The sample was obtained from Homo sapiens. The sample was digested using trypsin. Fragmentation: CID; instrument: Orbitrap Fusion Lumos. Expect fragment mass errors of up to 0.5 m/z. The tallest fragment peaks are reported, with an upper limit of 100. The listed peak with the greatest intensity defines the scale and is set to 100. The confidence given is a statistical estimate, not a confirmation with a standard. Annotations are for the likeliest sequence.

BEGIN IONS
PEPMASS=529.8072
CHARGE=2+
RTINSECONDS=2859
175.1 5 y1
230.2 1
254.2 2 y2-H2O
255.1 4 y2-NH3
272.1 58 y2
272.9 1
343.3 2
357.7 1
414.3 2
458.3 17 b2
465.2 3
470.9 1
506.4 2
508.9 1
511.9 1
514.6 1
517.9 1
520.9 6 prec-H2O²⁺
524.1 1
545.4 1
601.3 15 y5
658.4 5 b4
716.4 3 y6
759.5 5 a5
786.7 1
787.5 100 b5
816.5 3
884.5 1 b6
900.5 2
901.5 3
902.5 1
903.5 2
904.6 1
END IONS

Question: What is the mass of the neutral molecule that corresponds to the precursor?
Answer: In daltons, 1057.600, from (m/z − 1.00728) × 2.

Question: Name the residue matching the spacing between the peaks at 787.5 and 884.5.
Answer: A gap of 97.0 fits proline (P), residue mass 97.1.

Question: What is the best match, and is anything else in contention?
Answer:
- [+229.1629]-LDSLEPR, probability 99%

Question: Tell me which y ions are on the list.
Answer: y1, y2, y5 and y6.

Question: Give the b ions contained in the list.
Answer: b2, b4, b5 and b6.

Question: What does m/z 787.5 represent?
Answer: m/z 787.5 = b5; the first 5 residues (LDSLE), charge 1+.